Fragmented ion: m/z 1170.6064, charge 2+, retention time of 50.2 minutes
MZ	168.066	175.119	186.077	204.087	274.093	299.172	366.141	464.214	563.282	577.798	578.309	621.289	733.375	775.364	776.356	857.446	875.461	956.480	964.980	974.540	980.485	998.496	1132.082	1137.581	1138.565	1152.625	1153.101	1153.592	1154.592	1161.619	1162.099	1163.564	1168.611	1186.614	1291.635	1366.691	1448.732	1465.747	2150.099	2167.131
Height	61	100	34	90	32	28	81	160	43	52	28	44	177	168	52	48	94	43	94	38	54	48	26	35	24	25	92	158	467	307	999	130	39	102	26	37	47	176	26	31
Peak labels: y1 +R = 175.12 | y9 = 1154.59 | y11 +PD = 1366.69 | y17^2+ = 964.98 | b3 +QLG = 299.17 | b9 = 875.46 | b10 +V = 974.54 | b12 +PD = 1186.61 | b15 +HAA = 1465.75 | b15^2+ = 733.38 | y9-NH3 = 1137.58 | b9-H2O = 857.45 | b12-H2O = 1168.61 | b15-NH3 = 1448.73 | precursor-NH3^2+ = 1162.10 | internal PGPPD = 464.21 | internal PGPPDV = 563.28 | internal PPDVPD = 621.29
Leading candidate: QLGLPGPPDVPDHAAYHPFRR (probable)
Chemical formula: C107H158N32O28
Theoretical neutral mass: 2339.1923 Da
Precursor error: +2.5 ppm
Backbone bonds with an ion: 7 of 20
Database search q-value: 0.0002
Species: Homo sapiens
Observed mass: 2339.198 Da
Order taken from the database: Q1-G3, P5-D9, P11-D12, H13-A15, Y16-R20

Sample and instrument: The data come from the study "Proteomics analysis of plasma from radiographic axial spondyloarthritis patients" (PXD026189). Sample: Homo sapiens. Conditions of this sample: material: depleted plasma; treatment: adalimumab; clinical group: axial spondyloarthritis, non-responder. Proteolytic enzyme: trypsin. Tandem mass spectra were obtained on Q Exactive HF.